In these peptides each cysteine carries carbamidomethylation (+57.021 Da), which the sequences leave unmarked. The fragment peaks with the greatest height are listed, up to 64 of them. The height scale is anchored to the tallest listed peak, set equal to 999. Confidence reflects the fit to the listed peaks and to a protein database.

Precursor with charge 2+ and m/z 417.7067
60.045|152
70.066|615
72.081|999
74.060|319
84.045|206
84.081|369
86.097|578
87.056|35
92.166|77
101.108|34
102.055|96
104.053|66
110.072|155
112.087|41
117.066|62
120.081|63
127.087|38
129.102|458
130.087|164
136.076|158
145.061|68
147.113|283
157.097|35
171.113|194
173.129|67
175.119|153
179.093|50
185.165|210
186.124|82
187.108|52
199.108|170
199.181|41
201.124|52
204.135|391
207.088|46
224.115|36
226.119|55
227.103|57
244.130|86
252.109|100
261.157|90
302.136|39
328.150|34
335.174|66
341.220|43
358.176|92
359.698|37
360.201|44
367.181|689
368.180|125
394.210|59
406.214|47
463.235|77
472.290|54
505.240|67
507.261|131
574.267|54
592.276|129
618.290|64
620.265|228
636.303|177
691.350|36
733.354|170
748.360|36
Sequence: TPETAMGK
Match probability: 0.99
Calculated monoisotopic mass: 833.3953 Da
Precursor mass error: +4.2 ppm
Bond coverage: 7 of 7
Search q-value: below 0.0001
From protein: Neutral amino acid transporter A (Slc1a4, O35874)
Protein positions: 24-31
Taxon: Mus musculus
Precursor neutral mass: 833.399 Da
Fragment annotation: [(367.181, "y7++"), (70.066, "Imm-P"), (129.102, "y1-H2O+"), (204.135, "y2+"), (84.081, "Imm-K-NH3"), (74.060, "a1+"), (147.113, "y1+"), (84.045, "Imm-E-H2O"), (171.113, "a2+"), (636.303, "y6+"), (199.108, "b2+"), (733.354, "y7+"), (130.087, "y1-NH3+"), (507.261, "y5+"), (102.055, "Imm-E"), (358.176, "y7-H2O++"), (186.124, "y2-H2O+"), (104.053, "Imm-M"), (335.174, "y3+"), (618.290, "y6-H2O+"), (187.108, "y2-NH3+"), (406.214, "y4+"), (302.136, "int. ETA"), (328.150, "b3+"), (101.108, "Imm-K")]

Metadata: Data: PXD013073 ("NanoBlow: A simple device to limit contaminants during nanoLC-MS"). Sample source (organism): Mus musculus. Digestion of the proteins employed trypsin. The mass spectrometer used was Q Exactive, with HCD as the fragmentation method.